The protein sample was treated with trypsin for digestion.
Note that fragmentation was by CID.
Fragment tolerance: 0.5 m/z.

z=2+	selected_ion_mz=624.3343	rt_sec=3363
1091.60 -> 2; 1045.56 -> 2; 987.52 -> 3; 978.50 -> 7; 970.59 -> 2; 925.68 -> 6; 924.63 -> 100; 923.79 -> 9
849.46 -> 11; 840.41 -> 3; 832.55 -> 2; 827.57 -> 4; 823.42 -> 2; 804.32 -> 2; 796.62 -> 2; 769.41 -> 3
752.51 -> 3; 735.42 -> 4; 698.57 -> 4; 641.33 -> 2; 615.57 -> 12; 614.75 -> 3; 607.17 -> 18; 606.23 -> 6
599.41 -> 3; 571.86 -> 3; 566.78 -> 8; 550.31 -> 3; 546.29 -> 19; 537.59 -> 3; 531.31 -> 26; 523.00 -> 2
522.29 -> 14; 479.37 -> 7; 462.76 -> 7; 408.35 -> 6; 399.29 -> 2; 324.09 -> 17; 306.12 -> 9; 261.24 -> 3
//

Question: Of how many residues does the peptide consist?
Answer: 11 residues in total.

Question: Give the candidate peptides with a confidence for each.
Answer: {"DAHPEVTLTVR(+10.01)": 0.99}

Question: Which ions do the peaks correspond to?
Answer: b3-18 at 306.12, b3 at 324.09, y8^2 at 462.76, a5 or y9-18^2 at 522.29, y9^2 at 531.31, b5 at 550.31, y10^2 at 566.78, y5 at 599.41, precursor-18^2 at 615.57, y6 at 698.57, y7 at 827.57, y8 at 924.63, y8 13C at 925.68, b10-18 at 1045.56